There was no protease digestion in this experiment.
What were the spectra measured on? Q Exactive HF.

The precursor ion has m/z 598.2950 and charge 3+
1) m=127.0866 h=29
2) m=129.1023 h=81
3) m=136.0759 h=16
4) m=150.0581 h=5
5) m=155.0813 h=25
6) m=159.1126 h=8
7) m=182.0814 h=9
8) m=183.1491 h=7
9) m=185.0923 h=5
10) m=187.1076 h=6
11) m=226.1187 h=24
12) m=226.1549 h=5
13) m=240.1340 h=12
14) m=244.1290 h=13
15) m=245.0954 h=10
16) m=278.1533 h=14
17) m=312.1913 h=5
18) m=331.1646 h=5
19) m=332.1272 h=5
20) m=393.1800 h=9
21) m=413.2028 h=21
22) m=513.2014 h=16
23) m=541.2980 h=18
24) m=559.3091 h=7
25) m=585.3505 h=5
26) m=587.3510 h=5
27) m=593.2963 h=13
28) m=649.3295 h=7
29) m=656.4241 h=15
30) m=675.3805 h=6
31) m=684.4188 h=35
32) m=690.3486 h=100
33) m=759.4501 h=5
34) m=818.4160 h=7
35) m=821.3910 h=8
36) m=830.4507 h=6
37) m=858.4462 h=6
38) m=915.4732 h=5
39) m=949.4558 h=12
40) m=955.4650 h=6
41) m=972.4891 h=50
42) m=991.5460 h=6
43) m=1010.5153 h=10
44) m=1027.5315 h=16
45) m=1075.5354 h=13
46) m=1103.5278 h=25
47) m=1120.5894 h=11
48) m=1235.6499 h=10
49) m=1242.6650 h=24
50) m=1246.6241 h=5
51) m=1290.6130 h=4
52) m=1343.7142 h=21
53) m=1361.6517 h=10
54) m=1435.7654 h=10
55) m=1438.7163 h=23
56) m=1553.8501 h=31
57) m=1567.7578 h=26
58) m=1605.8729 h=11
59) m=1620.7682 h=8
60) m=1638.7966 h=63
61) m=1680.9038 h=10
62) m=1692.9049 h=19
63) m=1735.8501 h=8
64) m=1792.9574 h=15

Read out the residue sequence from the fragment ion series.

A precursor at m/z 598.2950 with charge 3+ means a neutral mass of 1791.863 Da.

y series, reading in from the C-terminus, initial value water plus a proton (19.018):
y1 150.0581: +131.0403 = M
y2 278.1533: +128.0952 = K
y3 393.1800: +115.0267 = D
y5 593.2963: +200.1163 = a gap that could be L/I + S, or T + V
y6 690.3486: +97.0523 = P
y7 821.3910: +131.0424 = M
y? 1438.7163: +617.3253 = unidentified residues
y? 1567.7578: +129.0415 = E
y? 1638.7966: +71.0388 = A
y? 1735.8501: +97.0535 = P
Subtracting the last y ion from MH+: 57.02 = G

Starting from a proton (1.007), the b series reads from the N-terminus:
b2 155.0813: +154.0740 = a gap that could be G + P
b3 226.1187: +71.0374 = A
b? 858.4462: +632.3275 = unidentified residues
b? 972.4891: +114.0429 = N
b? 1103.5278: +131.0387 = M

b 858.4462 plus y 1438.7163 differs from the neutral mass plus two protons by 503.28 = unidentified residues

Partial sequence: GPAE[gap 503.28]NMP[gap 200.1163]DKM.

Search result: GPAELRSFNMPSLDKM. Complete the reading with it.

The gap of 503.28 is LRSF, calculated 503.286.
The gap of 200.1163 is SL, calculated 200.116.
The peptide's calculated mass is 1791.865 Da.

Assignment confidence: confident
Annotated peaks: y(1) = 150.0581 | y(2) = 278.1533 | y(3) = 393.1800 | y(5) = 593.2963 | y(6) = 690.3486 | y(7) = 821.3910 | y(12) = 1438.7163 | y(13) = 1567.7578 | y(14) = 1638.7966 | y(15) = 1735.8501 | b(2) = 155.0813 | b(3) = 226.1187 | b(8) = 858.4462 | b(9) = 972.4891 | b(10) = 1103.5278 | b(9)-NH3 = 955.4650 | a(2) = 127.0866 | a(8) = 830.4507 | a(10) = 1075.5354 | int(PS) = 185.0923 | int(DK) = 244.1290 | int(PSLD) = 413.2028 | int(PSLDK) = 541.2980